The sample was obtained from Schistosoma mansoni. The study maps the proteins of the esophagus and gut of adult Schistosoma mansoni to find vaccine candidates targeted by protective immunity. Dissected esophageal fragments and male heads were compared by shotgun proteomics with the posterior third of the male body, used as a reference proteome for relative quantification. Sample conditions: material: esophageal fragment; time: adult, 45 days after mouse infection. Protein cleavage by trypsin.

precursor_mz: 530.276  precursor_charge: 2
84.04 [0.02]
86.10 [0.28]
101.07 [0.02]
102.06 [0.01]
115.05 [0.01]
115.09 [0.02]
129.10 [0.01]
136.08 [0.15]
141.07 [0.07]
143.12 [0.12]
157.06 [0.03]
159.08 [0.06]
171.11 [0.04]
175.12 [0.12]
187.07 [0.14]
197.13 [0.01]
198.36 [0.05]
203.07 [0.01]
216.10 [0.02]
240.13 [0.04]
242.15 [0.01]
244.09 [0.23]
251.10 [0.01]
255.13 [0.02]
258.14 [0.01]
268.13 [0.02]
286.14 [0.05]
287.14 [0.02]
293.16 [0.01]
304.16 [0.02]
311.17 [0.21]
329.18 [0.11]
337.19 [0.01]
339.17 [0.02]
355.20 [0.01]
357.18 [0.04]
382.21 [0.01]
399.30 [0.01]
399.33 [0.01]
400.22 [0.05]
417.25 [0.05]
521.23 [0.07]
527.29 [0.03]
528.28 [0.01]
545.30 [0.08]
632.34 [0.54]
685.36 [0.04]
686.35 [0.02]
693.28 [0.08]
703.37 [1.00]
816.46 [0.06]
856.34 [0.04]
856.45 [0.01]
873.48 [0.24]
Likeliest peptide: AN[+0.9840]GLASQLER
Chance of being right: 98%
PTMs: deamidation on N2; Elemental formula: C43H74N14O17; Calculated mass: 1058.5356 Da; Matched intensity: 79%; Cleavages seen: 8 of 9; Measured neutral mass: 1058.537 Da; Stretches of unproven order: A1-N2
Annotated peaks: {"703.37": "y6", "632.34": "y5", "86.10": "Imm-L/I", "873.48": "y8", "244.09": "b3", "187.07": "b2", "175.12": "y1", "143.12": "int GL-CO", "329.18": "a4", "545.30": "y4", "159.08": "a2", "816.46": "y7", "286.14": "int N[+0.9840]GL", "417.25": "y3", "400.22": "y3-NH3", "357.18": "b4", "685.36": "y6-H2O", "171.11": "int GL", "527.29": "y4-H2O", "216.10": "a3", "101.07": "Imm-Q", "304.16": "y2", "287.14": "y2-NH3", "339.17": "b4-H2O", "84.04": "Imm-E-H2O", "686.35": "y6-NH3", "856.45": "y8-NH3", "242.15": "int QL", "528.28": "y4-NH3", "102.06": "Imm-E"}